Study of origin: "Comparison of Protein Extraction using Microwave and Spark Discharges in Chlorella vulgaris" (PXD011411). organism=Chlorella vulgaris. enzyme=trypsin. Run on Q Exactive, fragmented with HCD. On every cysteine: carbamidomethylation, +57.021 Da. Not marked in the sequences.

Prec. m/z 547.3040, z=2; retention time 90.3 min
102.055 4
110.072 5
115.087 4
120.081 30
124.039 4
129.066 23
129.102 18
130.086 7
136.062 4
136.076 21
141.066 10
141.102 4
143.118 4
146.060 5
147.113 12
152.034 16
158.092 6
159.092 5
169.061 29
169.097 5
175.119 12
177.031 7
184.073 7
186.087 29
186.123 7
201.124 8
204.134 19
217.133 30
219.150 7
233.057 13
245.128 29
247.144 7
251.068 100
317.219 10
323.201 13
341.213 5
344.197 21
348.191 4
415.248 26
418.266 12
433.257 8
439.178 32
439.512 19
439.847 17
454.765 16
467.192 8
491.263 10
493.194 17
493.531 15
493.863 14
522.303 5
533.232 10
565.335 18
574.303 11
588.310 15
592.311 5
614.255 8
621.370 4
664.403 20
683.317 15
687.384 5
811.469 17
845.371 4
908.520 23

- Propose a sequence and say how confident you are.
  GQPFVFTIGK
Confidence: confident, 99%
Other contenders: none

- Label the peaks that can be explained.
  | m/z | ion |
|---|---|
| 120.081 | imm(F) |
| 129.102 | y1-H2O+ |
| 130.086 | y1-NH3+ |
| 147.113 | y1+ |
| 158.092 | a2+ |
| 169.061 | b2-NH3+ |
| 186.087 | b2+ |
| 186.123 | y2-H2O+ |
| 204.134 | y2+ |
| 317.219 | y3+ |
| 344.197 | internal-PFV |
| 348.191 | internal-VFT |
| 418.266 | y4+ |
| 454.765 | y8++ |
| 491.263 | internal-PFVF |
| 565.335 | y5+ |
| 592.311 | internal-PFVFT |
| 664.403 | y6+ |
| 811.469 | y7+ |
| 908.520 | y8+ |

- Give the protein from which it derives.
  peptidylprolyl isomerase (D9Q98_010603, A0A9D4YXF9), residues 44 to 53.

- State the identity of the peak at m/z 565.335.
  Assignment for m/z 565.335: y5+, i.e. the last 5 residues (FTIGK), charge 1+.

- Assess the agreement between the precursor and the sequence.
  A theoretical m/z of 547.3057 puts the error at -3.0 ppm.